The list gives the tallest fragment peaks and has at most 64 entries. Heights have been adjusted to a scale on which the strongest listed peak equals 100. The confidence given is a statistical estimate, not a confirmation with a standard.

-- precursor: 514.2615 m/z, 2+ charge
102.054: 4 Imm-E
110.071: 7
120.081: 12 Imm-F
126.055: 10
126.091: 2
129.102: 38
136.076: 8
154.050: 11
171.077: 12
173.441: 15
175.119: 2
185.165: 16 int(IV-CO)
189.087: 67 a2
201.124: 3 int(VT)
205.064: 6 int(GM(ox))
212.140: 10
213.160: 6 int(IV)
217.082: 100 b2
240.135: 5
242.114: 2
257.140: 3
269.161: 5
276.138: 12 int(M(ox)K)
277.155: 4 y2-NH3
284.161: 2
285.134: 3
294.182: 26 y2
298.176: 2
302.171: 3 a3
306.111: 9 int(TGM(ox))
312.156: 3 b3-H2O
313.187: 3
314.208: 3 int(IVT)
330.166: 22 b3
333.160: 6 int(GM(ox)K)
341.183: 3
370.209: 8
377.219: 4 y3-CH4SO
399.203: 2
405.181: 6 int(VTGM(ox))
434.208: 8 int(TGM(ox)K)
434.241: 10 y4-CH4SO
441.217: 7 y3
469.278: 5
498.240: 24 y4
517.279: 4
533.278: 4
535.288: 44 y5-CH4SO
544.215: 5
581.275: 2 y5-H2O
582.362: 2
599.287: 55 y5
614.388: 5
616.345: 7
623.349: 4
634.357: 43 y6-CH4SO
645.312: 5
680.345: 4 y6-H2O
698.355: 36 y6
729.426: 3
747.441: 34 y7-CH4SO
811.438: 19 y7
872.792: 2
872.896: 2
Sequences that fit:
1. SEIVTGM(ox)KF, probability 99%
Modified residues: oxidation on M7
Calculated monoisotopic mass: 1026.5056 Da
Precursor mass error: +2.8 ppm
Bonds covered: 6 of 8
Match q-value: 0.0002
Taxon: Homo sapiens
Neutral mass: 1026.508 Da

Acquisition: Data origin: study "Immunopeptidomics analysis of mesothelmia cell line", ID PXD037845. Biological source: Homo sapiens. These are peptides measured without any protease digest. The mass spectrometer was Orbitrap Fusion.